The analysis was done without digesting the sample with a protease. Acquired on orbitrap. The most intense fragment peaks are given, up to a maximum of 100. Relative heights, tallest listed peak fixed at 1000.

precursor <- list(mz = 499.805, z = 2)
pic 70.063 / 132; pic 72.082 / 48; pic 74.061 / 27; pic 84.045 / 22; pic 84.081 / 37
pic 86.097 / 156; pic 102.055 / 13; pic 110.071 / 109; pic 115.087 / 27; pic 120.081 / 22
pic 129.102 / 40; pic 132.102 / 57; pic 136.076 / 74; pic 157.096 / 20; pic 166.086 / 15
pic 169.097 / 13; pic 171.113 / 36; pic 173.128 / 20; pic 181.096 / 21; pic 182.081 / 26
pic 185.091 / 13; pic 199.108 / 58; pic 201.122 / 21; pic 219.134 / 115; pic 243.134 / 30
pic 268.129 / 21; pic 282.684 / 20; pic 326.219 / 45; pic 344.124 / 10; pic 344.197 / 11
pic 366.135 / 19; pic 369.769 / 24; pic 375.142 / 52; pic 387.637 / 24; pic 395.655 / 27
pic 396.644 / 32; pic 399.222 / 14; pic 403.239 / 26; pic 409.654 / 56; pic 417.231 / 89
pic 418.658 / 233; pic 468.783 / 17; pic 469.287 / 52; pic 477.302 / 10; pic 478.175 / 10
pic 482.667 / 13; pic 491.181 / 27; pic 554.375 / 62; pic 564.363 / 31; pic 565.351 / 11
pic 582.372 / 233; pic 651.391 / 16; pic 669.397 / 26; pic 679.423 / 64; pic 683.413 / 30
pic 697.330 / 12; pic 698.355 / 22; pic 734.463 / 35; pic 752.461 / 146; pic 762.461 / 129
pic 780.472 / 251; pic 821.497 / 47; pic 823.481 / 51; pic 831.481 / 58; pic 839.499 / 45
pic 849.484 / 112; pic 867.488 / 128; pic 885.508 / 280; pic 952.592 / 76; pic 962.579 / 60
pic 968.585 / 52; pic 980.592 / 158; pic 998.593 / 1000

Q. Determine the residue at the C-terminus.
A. Leucine or isoleucine (L/I).

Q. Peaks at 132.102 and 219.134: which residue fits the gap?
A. gap=87.032; residue=serine (S); residue mass=87.032

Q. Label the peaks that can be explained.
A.
- 70.06: Imm-P
- 74.06: Imm-T
- 84.08: Imm-K-17
- 86.10: Imm-L/I
- 132.10: y1
- 157.10: a2
- 185.09: b2
- 201.12: y2-18
- 219.13: y2
- 282.68: b5-18(2+)
- 399.22: y4-18
- 417.23: y4
- 469.29: b4
- 554.38: a5
- 564.36: b5-18
- 582.37: b5
- 679.42: b6
- 762.46: b7-18
- 780.47: b7
- 849.48: b8-18
- 998.59: prec

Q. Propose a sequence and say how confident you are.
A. SPRKLPTSL - 0.99

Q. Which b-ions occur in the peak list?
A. b2, b4, b5, b6 and b7.

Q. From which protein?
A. Tyrosine-protein kinase BAZ1B (BAZ1B, Q9UIG0), residues 197 to 205.

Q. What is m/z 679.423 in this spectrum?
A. You are looking at b6 at m/z 679.423, which corresponds to the first 6 residues (SPRKLP), charge 1+.

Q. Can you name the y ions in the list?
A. y1, y2 and y4.